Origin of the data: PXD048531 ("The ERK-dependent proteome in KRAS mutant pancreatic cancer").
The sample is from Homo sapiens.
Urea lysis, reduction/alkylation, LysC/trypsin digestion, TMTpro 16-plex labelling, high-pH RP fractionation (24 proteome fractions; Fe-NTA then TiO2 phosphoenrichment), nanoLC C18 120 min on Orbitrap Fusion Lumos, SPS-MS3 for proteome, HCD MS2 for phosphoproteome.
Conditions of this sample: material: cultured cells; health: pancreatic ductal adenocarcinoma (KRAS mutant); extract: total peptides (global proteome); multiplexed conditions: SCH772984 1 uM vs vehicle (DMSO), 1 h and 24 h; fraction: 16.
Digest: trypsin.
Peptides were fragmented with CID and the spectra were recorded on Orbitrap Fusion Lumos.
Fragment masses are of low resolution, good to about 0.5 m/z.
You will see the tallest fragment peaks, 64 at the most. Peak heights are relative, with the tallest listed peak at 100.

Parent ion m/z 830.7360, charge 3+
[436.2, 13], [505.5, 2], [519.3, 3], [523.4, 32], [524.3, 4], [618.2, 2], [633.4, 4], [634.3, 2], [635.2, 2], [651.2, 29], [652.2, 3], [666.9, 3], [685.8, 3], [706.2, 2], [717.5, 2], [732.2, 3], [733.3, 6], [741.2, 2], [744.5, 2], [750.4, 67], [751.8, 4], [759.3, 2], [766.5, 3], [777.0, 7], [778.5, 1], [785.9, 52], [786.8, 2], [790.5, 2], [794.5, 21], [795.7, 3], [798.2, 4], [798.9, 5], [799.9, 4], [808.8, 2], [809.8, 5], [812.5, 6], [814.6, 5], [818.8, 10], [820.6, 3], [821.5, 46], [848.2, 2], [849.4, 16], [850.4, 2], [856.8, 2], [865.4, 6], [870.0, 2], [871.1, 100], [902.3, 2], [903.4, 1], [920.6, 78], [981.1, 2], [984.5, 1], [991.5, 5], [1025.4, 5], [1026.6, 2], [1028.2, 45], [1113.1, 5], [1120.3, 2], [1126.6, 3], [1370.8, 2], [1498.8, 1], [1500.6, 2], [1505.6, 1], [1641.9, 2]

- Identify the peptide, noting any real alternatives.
  (tmtpro)-TLFQAC(cam)TDEEAAVVQSC(cam)TR (near certain, 99%)

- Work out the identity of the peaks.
  436.2 is y3, 523.4 is y4, 651.2 is y5, 750.4 is y6, 991.5 is y9, 519.3 is b2, 794.5 is b4, 865.4 is b5, 1025.4 is b6, 1126.6 is b7, 685.8 is b9(2+), 785.9 is b11(2+), 821.5 is b12(2+), 871.1 is b13(2+), 1028.2 is b16(2+), 633.4 is y5-H2O, 777.0 is b11-H2O(2+), 812.5 is b12-H2O(2+), 766.5 is a4, 849.4 is y7 or y15(2+), 920.6 is b14(2+) or y8, 524.3 is y4 iso1, 634.3 is y5-H2O iso1, 652.2 is y5 iso1, 795.7 is b4 iso1, 1026.6 is b6 iso1

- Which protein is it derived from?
  Dynein axonemal assembly factor 5 (DNAAF5, Q86Y56), residues 404 to 422.